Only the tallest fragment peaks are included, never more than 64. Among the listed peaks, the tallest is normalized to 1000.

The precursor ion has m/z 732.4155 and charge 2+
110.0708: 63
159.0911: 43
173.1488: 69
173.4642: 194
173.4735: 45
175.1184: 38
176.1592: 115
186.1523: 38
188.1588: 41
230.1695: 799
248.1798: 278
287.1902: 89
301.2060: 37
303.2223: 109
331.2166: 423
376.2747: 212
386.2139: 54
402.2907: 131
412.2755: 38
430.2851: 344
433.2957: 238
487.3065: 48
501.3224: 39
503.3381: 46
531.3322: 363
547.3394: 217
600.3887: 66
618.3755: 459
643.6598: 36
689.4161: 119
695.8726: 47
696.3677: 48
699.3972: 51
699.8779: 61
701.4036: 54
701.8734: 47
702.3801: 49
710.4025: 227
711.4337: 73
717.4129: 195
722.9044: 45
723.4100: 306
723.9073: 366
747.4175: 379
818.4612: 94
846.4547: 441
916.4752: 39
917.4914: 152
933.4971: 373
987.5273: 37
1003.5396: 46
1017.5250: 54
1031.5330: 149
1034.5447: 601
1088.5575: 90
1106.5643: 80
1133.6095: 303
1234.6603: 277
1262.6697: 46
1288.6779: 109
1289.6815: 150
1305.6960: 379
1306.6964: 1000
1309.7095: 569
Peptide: [TMT6plex]-TVTWEANGK[TMT6plex]
Probability: 99%
Mods: a TMT 6/10/11-plex tag on the N-terminus and a TMT 6/10/11-plex tag on K9
Theoretical neutral mass: 1462.8186 Da
Precursor error: -1.5 ppm
Intensity explained: 61%
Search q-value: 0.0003
Observed mass: 1462.816 Da
Stretches of unproven order: none
Peak assignments:
* 159.0911 = imm W
* 230.1695 = tag ion
* 303.2223 = a1
* 331.2166 = b1
* 376.2747 = y1
* 402.2907 = a2
* 412.2755 = b2-H2O
* 430.2851 = b2
* 433.2957 = y2
* 503.3381 = a3
* 531.3322 = b3
* 547.3394 = y3
* 618.3755 = y4
* 689.4161 = a4
* 699.3972 = b4-H2O
* 717.4129 = b4
* 723.4100 = prec-H2O^2
* 723.9073 = prec-NH3^2
* 747.4175 = y5
* 818.4612 = a5
* 846.4547 = b5
* 916.4752 = y6-NH3
* 917.4914 = b6
* 933.4971 = y6
* 1003.5396 = a7
* 1017.5250 = y7-NH3
* 1031.5330 = b7
* 1034.5447 = y7
* 1088.5575 = b8
* 1133.6095 = y8

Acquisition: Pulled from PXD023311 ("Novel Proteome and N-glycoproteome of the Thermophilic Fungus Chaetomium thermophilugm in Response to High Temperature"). The sample material stems from Thermochaetoides thermophila. Conditions of this sample: strain: CGMCC 3.17990; material: mycelium; medium: CCM medium; time: 3 days growth; temperature: 30, 50 and 55 °C mixed in one TMT set; fraction: 6. Protease: trypsin. The measurements used Q Exactive Plus as the mass spectrometer and HCD for fragmentation.